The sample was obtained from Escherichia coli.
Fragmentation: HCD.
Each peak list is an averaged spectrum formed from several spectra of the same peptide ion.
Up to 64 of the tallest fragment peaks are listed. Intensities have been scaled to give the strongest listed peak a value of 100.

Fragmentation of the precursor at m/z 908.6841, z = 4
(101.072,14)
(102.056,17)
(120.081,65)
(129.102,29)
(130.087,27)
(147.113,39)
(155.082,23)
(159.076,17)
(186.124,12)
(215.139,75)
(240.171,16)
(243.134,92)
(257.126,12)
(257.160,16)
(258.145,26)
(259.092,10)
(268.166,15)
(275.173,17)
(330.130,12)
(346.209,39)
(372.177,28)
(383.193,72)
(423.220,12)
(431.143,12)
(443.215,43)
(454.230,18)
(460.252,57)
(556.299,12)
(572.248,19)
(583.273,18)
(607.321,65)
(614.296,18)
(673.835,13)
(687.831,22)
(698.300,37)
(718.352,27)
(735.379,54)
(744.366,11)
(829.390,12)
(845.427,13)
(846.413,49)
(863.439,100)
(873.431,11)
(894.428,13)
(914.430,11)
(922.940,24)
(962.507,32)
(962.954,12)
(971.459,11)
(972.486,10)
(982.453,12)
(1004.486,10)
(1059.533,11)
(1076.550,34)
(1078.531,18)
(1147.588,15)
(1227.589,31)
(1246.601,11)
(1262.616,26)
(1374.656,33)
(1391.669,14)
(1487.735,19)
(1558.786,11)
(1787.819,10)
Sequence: LEEAIDAAREEFLADNPGIDAEDANVQQFNAQK (confident)
Elemental formula: C155H239N43O58; Theoretical neutral mass: 3630.7074 Da; Matched intensity: 85%; Source protein: Acidic protein MsyB (msyB, P25738); Residues the ladder does not order: L1-E2, D6-E11, D15-N16, P17-G18, I19-A21
Identified fragments:
Imm-Q	101.07
Imm-E	102.06
Imm-F	120.08
y1-H2O	129.10
y1-NH3	130.09
y1	147.11
PG internal	155.08
a2	215.14
b2	243.13
QQ internal	257.13
y2-H2O	257.16
y2-NH3	258.15
EE internal	259.09
PGI internal	268.17
y2	275.17
EEA internal	330.13
y3	346.21
b3	372.18
PGID internal	383.19
DAED internal	431.14
b4	443.22
PGIDA internal	454.23
y4	460.25
b5	556.30
PGIDAE internal	583.27
y5	607.32
b11(2+)	614.30
b12(2+)	687.83
y6-NH3	718.35
y6	735.38
y7-NH3	846.41
y7	863.44
b16(2+)	894.43
y17-NH3(2+)	914.43
y17(2+)	922.94
y8	962.51
b18-NH3(2+)	962.95
b18(2+)	971.46
y9-NH3	1059.53
y9	1076.55
y10	1147.59
b11	1227.59
y11	1262.62
b12	1374.66
y12	1391.67
b13	1487.74
b14	1558.79